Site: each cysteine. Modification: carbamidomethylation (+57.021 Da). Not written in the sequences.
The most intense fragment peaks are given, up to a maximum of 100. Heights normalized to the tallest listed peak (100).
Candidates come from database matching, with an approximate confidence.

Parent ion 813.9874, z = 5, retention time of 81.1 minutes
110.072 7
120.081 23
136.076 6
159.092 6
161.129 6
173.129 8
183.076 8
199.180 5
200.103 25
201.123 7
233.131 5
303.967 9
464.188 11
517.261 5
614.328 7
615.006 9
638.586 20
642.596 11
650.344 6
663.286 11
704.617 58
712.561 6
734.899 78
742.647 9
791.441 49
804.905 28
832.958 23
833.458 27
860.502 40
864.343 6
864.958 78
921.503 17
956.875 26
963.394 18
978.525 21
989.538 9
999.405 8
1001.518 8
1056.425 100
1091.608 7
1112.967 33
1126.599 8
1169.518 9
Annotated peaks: 860.502 y7 | 989.538 y8 | 1126.599 y9 | 614.328 y10^2+ | 734.899 y13^2+ | 791.441 y14^2+ | 864.958 y15^2+ | 921.503 y16^2+ | 200.103 b2 | 663.286 b6 | 963.394 b17^2+ | 642.596 b17^3+ | 1056.425 b19^2+ | 704.617 b19^3+ | 1112.967 b20^2+ | 1169.518 b21^2+ | 832.958 y15-CH4SO^2+ | 183.076 b2-NH3 | 464.188 internal PNHD | 110.072 imm(H) | 120.081 imm(F) | 833.458 y15-CH4SO^2+ 13C
Possible peptides:
1. AQPNHDPNTHHCLCGADADLIM(ox)LGLATHEPNFTIIR (90%)
Formula: C173H269N53O55S3; Calculated mass: 4064.9044 Da; Matched intensity: 75%; Protein: 5'-3' exoribonuclease 2 (Xrn2, Q9DBR1); Protein's organism: Mus musculus; Observed mass: 4064.901 Da; Stretches of unproven order: A1-Q2, P3-D6, P7-D17, A18-D19, G24-A26, P30-R36

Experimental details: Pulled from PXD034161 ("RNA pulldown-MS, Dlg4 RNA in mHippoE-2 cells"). Species: Mus musculus. Experimental condition: strain: mHippoE-2; material: hippocampal cell line lysate; extract: RNA pulldown, streptavidin-agarose, biotin elution. The digesting enzyme was trypsin. MS used: Q Exactive HF.